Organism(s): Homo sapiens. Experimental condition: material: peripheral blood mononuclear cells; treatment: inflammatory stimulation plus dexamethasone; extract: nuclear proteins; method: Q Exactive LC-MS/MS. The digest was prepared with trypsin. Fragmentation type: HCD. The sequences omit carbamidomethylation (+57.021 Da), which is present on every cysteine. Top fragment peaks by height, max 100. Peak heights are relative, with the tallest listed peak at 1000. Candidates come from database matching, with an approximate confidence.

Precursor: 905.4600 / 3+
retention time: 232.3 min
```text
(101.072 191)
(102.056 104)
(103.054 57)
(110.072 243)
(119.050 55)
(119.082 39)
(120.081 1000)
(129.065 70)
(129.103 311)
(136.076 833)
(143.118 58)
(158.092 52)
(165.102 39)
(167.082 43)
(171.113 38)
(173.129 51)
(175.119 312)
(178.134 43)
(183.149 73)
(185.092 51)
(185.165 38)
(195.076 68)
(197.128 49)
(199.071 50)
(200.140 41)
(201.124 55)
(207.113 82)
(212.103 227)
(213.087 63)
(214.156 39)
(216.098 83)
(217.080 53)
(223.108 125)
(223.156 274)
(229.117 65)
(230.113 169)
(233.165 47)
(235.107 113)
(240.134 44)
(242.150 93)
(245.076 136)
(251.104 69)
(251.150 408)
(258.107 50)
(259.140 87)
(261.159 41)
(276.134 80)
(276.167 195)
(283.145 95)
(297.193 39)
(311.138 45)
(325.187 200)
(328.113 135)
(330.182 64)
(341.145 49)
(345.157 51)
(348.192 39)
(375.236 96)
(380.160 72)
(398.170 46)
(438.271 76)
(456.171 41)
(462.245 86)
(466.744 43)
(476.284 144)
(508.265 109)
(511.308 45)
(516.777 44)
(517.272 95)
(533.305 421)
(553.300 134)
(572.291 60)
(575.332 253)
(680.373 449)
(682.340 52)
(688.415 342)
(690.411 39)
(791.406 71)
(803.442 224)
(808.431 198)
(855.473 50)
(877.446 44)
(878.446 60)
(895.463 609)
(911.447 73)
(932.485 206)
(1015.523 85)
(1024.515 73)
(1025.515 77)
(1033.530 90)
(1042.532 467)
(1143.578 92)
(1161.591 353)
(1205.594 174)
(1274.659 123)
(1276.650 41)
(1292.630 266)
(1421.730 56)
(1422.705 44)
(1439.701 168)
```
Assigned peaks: 175.12 y1 +R; 276.17 y2 +T; 375.24 y3 +V; 476.28 y4 +T; 533.31 y5 +G; 680.37 y6 +F; 808.43 y7 +Q; 895.46 y8 +S; 1042.53 y9 +F; 1205.59 y10 +Y; 1292.63 y11 +S; 1439.70 y12 +F; 251.15 b2 +HL; 462.25 b4 +PN; 575.33 b5 +L; 688.42 b6 +L; 803.44 b7 +D; 932.49 b8 +E; 466.74 b8²⁺; 1033.53 b9 +T; 517.27 b9²⁺; 1161.59 b10 +Q; 1421.73 b12 +IF; 158.09 y1-NH3; 259.14 y2-NH3; 791.41 y7-NH3; 877.45 y8-H2O; 878.45 y8-NH3; 1024.52 y9-H2O; 1025.52 y9-NH3; 1015.52 b9-H2O; 508.27 b9-H2O²⁺; 1143.58 b10-H2O; 572.29 b10-H2O²⁺; 223.16 a2; 173.13 int TV-CO; 201.12 int TV; 207.11 int FS-CO; 212.10 int PN; 214.16 int QI-CO; 216.10 int SQ; 217.08 int DE-CO; 223.11 int SY-CO; 229.12 int LD; 230.11 int TQ; 233.17 int IF-CO; 235.11 int FS; 242.15 int QI; 245.08 int DE; 251.10 int SY; 261.16 int IF; 276.13 int QF; 283.15 int YF-CO; 311.14 int YF; 325.19 int LPN; 330.18 int IFS-H2O; 348.19 int IFS; 380.16 int FSY-H2O; 398.17 int FSY; 438.27 int LPNL; 553.30 int PNLLD; 682.34 int PNLLDE; 101.07 imm Q; 102.06 imm E; 110.07 imm H; 120.08 imm F; 136.08 imm Y
Proposed peptide: HLPNLLDETQIFSYFSQFGTVTR selected as M+1 (0.90)
Chemical formula: C125H185N31O37
Calculated monoisotopic mass: 2712.3548 Da
Share of listed intensity explained: 85%
Taxon: Homo sapiens
Measured neutral mass: 2713.358 Da (M+1 peak)
Stretches of unproven order: H1-L2, P3-N4